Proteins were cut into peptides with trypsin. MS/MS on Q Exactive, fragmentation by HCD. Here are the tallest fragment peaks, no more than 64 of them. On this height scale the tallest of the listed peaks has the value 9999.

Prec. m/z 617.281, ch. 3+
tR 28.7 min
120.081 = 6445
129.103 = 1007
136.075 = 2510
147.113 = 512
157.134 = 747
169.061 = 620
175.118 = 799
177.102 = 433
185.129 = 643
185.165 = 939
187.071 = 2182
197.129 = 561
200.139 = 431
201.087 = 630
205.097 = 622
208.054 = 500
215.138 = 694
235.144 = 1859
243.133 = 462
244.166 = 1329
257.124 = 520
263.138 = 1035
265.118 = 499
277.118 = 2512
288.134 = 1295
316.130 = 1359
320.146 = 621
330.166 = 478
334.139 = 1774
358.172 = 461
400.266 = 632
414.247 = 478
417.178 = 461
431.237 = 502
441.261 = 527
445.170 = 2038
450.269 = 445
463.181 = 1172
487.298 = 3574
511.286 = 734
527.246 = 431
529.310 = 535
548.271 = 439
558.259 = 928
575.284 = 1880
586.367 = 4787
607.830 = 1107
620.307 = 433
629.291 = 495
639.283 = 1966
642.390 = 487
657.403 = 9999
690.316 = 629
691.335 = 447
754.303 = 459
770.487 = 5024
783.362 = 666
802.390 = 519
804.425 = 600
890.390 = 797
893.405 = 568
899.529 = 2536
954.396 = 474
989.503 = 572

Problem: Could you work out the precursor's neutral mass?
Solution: 1848.821 Da, where the mass equals 3 times (m/z − 1.00728).

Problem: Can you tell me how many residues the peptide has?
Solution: 15 amino acid residues.

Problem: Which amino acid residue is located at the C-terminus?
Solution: Lysine (K).

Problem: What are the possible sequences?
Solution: VYYTQQIAEDPTM(ox)M(ox)K
Match confidence: very high, 99%

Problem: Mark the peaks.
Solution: y2-NH3 277.118, immonium Y 136.075, y5 639.283, y5-CH4SO 575.284, a2 235.144, b2 263.138, y1-H2O 129.103, y8-CH4SO 890.390, b6 783.362, y5++ 320.146, y1 147.113, y8 954.396, y6 754.303, b4 527.246

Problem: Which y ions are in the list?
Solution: y1, y5, y6 and y8.